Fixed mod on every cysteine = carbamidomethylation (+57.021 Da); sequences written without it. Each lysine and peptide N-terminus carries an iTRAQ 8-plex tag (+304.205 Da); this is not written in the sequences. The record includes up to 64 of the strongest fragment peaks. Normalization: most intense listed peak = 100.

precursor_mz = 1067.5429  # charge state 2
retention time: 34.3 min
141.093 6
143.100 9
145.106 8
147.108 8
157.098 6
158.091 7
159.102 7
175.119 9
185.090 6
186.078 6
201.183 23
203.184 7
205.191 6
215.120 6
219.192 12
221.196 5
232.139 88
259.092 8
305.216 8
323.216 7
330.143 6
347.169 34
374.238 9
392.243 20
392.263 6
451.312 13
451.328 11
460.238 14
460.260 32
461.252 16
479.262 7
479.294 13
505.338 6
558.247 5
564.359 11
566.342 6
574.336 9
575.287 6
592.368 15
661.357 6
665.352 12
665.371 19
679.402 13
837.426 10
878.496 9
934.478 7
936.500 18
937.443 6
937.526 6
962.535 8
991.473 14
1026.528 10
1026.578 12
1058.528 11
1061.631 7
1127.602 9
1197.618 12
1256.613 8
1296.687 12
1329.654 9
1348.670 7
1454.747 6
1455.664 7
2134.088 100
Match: SSLSAQGFDVVYDIN[+0.9840]GR with an M+1 precursor [90%]
Modified residues: deamidation on N15
Molecular formula: C86[13C]7H145N24[15N]O32
Intensity explained: 42%
Cleavages seen: 11 of 16
From protein: NAD-dependent epimerase/dehydratase domain-containing protein (Ahy_B02g057725, A0A445AD56)
Taxon: Arachis hypogaea
Neutral mass: 2133.071 Da (M+1 peak)
Order not fixed by the main ion series: S2-L3, A5-Q6, G7-D9, V11-Y12
Peak identities: y1-NH3 at 158.091, y1 at 175.119, y2-NH3 at 215.120, y2 at 232.139, whole tag at 305.216, y3-NH3 at 330.143, y3 at 347.169, b1 at 392.243, y8-NH3^2+ at 460.238, y4 at 460.260, y5-NH3 at 558.247, a3 at 564.359, y5 at 575.287, b3 at 592.368, b4 at 679.402, y7 at 837.426, b6 at 878.496, y8 at 936.500, prec-NH3^2+ at 1058.528, b9 at 1197.618, b10 at 1296.687

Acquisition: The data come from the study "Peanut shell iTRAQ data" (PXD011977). Source organism: Arachis hypogaea. Conditions of this sample: run type: fraction series; material: shell; extract: high-pH reversed-phase peptide fraction; itraq channels: mixed treatment conditions. Digestion: trypsin. Instrument: TripleTOF 5600.